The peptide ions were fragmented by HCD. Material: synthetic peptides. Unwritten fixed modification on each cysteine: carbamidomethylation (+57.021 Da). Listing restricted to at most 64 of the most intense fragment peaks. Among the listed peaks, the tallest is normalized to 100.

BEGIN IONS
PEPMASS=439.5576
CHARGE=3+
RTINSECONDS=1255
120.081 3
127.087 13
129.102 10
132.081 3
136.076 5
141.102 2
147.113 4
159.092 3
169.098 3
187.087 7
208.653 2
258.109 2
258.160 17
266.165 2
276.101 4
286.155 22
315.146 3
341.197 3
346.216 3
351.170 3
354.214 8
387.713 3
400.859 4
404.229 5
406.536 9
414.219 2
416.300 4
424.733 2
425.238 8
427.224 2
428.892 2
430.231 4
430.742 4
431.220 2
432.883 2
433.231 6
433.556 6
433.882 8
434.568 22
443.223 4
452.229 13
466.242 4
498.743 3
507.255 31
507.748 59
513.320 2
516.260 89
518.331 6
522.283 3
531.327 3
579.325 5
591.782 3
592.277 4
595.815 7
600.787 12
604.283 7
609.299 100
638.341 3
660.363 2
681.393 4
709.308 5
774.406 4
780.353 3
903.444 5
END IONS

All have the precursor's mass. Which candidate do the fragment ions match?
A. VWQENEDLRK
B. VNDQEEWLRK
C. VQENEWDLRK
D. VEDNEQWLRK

A fits best. Matched fragment ions of the b and y series: 14 for A, 5 for B, 6 for C and 4 for D.

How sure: secure
Peak labels: 609.299 y_9^2, 516.260 y_8^2, 507.748 y_8-NH3^2, 507.255 y_8-H2O^2, 286.155 b_2, 258.160 a_2, 452.229 y_7^2, 600.787 y_9-NH3^2, 129.102 y_1-H2O, 406.536 y_9^3, 433.882 prec-NH3^3, 433.556 prec-H2O^3, 903.444 y_7, 147.113 y_1, 416.300 y_3, 443.223 y_7-H2O^2, 774.406 y_6, 387.713 y_6^2, 159.092 imm(W), 531.327 y_4, 315.146 int. WQ, 513.320 y_4-H2O, 414.219 b_3, 660.363 y_5, 266.165 y_4^2, 208.653 y_3^2, 258.109 int. QE